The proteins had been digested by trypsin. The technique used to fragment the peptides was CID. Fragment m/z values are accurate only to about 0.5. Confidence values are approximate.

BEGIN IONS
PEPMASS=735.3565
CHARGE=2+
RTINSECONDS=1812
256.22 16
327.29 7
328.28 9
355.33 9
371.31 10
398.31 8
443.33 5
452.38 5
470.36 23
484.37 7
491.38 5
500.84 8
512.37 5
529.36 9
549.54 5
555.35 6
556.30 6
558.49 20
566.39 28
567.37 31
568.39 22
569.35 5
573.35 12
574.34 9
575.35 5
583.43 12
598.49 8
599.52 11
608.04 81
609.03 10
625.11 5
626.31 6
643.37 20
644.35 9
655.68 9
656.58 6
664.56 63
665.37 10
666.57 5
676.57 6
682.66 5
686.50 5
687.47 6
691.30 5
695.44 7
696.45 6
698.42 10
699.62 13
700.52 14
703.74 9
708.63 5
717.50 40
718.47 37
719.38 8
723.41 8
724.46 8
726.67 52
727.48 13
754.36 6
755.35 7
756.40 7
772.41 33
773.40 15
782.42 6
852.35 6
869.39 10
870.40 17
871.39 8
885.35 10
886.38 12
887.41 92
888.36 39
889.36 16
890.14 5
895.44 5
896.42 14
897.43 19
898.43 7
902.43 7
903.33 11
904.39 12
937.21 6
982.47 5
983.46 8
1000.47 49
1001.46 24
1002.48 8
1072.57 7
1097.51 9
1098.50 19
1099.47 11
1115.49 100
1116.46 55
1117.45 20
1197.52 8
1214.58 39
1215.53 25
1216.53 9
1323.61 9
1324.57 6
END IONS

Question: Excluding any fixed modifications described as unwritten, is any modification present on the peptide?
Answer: No, none to report.

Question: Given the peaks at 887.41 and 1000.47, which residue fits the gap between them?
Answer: The separation is 113.06, consistent with leucine or isoleucine (L/I) at residue mass 113.08.

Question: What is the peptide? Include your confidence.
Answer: AAIVDIDENMNHK
Confidence: 99%

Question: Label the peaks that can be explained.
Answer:
| m/z | ion |
|---|---|
| 256.22 | b(3) |
| 327.29 | a(4) |
| 355.33 | b(4) |
| 398.31 | y(3) |
| 452.38 | b(5)-H2O |
| 470.36 | b(5) |
| 500.84 | y(8) 2+ |
| 529.36 | y(4) |
| 555.35 | a(6) |
| 558.49 | y(9) 2+ |
| 583.43 | b(6) |
| 608.04 | y(10) 2+ |
| 626.31 | y(5)-NH3 |
| 643.37 | y(5) |
| 644.35 | y(5) isotope |
| 664.56 | y(11) 2+ |
| 698.42 | b(7) |
| 726.67 | p-H2O 2+ |
| 754.36 | y(6)-H2O |
| 755.35 | y(6)-NH3 |
| 772.41 | y(6) |
| 773.40 | y(6) isotope |
| 869.39 | y(7)-H2O |
| 870.40 | y(7)-NH3 |
| 871.39 | y(7)-NH3 isotope |
| 887.41 | y(7) |
| 888.36 | y(7) isotope |
| 982.47 | y(8)-H2O |
| 983.46 | y(8)-NH3 |
| 1000.47 | y(8) |
| 1001.46 | y(8) isotope |
| 1072.57 | b(10) |
| 1097.51 | y(9)-H2O |
| 1098.50 | y(9)-NH3 |
| 1099.47 | y(9)-NH3 isotope |
| 1115.49 | y(9) |
| 1116.46 | y(9) isotope |
| 1197.52 | y(10)-NH3 |
| 1214.58 | y(10) |
| 1215.53 | y(10) isotope |
| 1323.61 | b(12) |
| 1324.57 | b(12) isotope |

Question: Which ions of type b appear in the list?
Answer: b3, b4, b5, b6, b7, b10 and b12.

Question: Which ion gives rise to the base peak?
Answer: m/z 1115.49 is y(9): the last 9 residues (DIDENMNHK), charge 1+.

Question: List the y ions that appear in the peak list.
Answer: y3, y4, y5, y6, y7, y8, y9, y10 and y11.